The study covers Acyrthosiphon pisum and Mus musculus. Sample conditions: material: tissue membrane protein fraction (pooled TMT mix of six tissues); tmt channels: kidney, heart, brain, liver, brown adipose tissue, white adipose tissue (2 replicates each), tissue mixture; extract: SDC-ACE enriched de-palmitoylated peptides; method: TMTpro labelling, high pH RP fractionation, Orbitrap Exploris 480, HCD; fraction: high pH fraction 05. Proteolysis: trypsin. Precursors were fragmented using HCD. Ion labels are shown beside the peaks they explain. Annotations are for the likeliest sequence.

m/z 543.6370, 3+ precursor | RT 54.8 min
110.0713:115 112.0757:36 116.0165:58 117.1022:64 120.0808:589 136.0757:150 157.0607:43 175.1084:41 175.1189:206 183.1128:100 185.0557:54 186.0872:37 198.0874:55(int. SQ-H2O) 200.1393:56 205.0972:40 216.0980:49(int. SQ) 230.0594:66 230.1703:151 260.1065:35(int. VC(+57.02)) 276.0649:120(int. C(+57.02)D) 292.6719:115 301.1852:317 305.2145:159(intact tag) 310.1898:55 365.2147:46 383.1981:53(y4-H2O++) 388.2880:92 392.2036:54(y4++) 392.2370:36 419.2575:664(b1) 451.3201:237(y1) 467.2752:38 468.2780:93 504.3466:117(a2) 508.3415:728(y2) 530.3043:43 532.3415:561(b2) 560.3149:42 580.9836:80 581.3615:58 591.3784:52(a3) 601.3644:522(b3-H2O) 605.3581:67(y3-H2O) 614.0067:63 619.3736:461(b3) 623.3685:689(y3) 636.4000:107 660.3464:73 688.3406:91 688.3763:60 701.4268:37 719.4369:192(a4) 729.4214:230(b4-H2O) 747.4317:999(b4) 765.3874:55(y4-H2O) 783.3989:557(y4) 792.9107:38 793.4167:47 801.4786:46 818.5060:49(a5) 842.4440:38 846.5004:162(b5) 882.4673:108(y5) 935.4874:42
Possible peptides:
1. (+304.21)-NLSQVC(+57.02)DGK(+304.21): confident, 99%
Chemical formula: C56[13C]14H119N15[15N]4O22S
Calculated mass: 1627.8849 Da
Explained intensity: 67%
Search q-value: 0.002
From protein: Fatty acid synthase (Fasn, P19096)
Protein positions: 2456-2464
Peptide ends: one end was not made by the enzyme